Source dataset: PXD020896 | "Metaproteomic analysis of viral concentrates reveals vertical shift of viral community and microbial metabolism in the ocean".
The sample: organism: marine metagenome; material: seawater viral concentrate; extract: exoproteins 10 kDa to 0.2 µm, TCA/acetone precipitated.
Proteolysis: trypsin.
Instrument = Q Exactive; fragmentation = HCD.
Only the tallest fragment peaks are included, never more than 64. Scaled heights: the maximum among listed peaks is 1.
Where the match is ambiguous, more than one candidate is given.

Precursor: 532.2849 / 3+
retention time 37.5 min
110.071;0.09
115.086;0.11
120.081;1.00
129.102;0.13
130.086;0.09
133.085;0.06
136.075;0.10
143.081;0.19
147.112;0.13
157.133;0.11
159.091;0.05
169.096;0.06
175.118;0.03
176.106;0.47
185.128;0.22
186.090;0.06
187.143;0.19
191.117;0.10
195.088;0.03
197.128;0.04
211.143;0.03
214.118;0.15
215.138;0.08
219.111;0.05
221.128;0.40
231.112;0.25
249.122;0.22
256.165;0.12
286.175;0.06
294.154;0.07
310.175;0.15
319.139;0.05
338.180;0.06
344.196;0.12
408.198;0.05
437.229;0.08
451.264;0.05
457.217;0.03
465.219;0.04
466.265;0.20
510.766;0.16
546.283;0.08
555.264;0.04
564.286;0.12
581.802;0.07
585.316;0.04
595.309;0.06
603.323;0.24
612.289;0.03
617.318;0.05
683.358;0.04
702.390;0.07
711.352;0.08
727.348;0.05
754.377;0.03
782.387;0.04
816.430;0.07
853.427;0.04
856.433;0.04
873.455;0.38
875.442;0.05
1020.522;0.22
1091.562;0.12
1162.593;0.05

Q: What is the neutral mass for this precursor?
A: From (m/z − 1.00728) × 3 we get 1593.833 Da.

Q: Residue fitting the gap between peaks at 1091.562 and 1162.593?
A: For a gap of 71.031, the match is alanine (A), with residue mass 71.037.

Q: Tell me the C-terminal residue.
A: Lysine (K)

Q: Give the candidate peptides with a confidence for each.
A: FTIAAAFGNVHGVYK
Certainty: very strong, 99%

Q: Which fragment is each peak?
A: {"110.071": "Imm-H", "115.086": "internal-AA-28", "120.081": "Imm-F", "129.102": "y(1)-18", "130.086": "y(1)-17", "136.075": "Imm-Y", "143.081": "internal-AA", "147.112": "y(1)", "157.133": "internal-IA-28", "185.128": "internal-IA", "187.143": "internal-TI-28", "191.117": "internal-AF-28", "195.088": "internal-HG", "197.128": "internal-TI-18", "214.118": "internal-NV", "215.138": "internal-TI", "219.111": "internal-AF", "221.128": "a(2)", "231.112": "b(2)-18", "249.122": "b(2)", "256.165": "internal-IAA", "286.175": "internal-TIA", "294.154": "internal-VHG", "310.175": "y(2)", "319.139": "internal-FGN", "344.196": "b(3)-18", "408.198": "internal-GNVH", "437.229": "y(8)(2+)", "457.217": "internal-HGVY", "466.265": "y(4)", "510.766": "y(9)(2+)", "546.283": "y(10)(2+)", "581.802": "y(11)(2+)", "603.323": "y(5)", "617.318": "y(12)(2+)", "702.390": "y(6)", "816.430": "y(7)", "856.433": "y(8)-17", "873.455": "y(8)", "875.442": "b(9)-18", "1020.522": "y(9)", "1091.562": "y(10)", "1162.593": "y(11)"}

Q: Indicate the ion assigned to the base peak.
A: Assignment for m/z 120.081: Imm-F, i.e. the immonium ion of phenylalanine.

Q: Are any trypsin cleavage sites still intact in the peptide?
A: Zero missed sites.

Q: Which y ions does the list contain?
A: y1, y2, y4, y5, y6, y7, y8, y9, y10, y11 and y12.

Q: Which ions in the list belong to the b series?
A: b2.